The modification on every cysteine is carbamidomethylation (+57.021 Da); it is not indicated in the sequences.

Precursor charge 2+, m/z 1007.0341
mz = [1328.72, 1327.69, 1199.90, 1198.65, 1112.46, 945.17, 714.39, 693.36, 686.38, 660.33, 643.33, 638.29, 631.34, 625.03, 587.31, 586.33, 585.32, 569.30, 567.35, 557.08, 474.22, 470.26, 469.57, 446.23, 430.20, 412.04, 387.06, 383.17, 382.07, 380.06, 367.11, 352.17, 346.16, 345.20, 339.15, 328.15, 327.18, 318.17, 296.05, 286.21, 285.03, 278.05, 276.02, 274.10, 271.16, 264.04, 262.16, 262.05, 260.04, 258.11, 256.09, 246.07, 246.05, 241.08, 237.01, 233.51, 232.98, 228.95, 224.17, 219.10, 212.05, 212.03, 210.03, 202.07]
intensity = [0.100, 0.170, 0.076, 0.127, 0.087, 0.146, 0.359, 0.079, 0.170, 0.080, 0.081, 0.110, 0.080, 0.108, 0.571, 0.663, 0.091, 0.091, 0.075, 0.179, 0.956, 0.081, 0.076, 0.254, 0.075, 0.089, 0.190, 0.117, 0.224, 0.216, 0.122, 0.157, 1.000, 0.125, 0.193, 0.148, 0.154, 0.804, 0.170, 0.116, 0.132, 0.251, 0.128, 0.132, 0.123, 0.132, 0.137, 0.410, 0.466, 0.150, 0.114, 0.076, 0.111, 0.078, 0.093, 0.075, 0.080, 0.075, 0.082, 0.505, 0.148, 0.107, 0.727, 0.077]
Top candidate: RICSISSLLAPLDATMHK
Estimated confidence: 60%
Precursor neutral mass: 2012.054 Da
Peak identities: {"587.31": "y_5", "1198.65": "b_11"}

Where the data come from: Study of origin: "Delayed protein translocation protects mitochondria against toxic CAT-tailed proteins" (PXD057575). organism=Saccharomyces cerevisiae. GFP-Trap magnetic bead immunoprecipitation of NS-mtGFP from yeast lysates, two-step on-bead trypsin digest, C18 stage tips; nano-LC (Acclaim PepMap C18, 50 cm, 360 min gradient) on Impact II Q-TOF, data-dependent MS/MS. Sample details: material: cells; treatment: GFP-Trap pull-down of NS-mtGFP; medium: SLac-Ura with 0.5% galactose; time: 20 h growth; extract: on-bead tryptic digest. Digestion of the proteins employed trypsin. The spectra were recorded on impact II. Fragment m/z values are singly charged equivalents where a charge could be assigned, and as recorded otherwise.